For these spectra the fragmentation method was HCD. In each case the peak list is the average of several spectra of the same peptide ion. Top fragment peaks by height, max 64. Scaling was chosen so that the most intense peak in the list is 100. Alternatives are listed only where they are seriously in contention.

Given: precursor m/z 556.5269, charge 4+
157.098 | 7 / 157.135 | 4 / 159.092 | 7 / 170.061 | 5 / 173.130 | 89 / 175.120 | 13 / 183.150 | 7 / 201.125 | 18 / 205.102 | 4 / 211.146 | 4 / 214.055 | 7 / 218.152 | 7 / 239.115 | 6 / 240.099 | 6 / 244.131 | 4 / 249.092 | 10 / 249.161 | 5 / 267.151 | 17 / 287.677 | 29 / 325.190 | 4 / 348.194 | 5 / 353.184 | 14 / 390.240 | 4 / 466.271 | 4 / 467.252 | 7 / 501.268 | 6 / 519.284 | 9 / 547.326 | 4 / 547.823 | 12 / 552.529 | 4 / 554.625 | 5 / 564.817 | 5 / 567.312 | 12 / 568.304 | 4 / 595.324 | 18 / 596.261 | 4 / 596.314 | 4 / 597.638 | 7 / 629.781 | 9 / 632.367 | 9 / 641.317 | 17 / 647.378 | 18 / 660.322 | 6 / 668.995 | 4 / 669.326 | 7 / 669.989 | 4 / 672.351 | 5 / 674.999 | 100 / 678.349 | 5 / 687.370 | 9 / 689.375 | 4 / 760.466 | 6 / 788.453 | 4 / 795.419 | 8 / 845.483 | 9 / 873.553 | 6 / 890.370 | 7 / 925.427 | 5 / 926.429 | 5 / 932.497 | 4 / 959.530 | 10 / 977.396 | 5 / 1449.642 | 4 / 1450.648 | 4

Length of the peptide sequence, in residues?
19 residues long.

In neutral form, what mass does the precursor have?
2222.078 Da, from (m/z − 1.00728) × 4.

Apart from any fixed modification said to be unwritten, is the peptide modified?
No.

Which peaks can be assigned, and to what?
175.120 is y1 +R, 287.677 is y5²⁺, 689.375 is y6 +D, 467.252 is y8²⁺ +IM, 567.312 is y10²⁺ +SI, 554.625 is y14³⁺, 597.638 is y15³⁺ +E, 641.317 is y16³⁺ +M, 674.999 is y17³⁺ +T, 201.125 is b2 +SI, 672.351 is y6-NH3, 173.130 is a2, 244.131 is internal AAT

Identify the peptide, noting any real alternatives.
SITMEREQDSIIMDAATRR, very high

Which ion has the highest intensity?
m/z 674.999 corresponds to y17³⁺, i.e. the last 17 residues (TMEREQDSIIMDAATRR), charge 3+.

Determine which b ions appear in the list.
b2.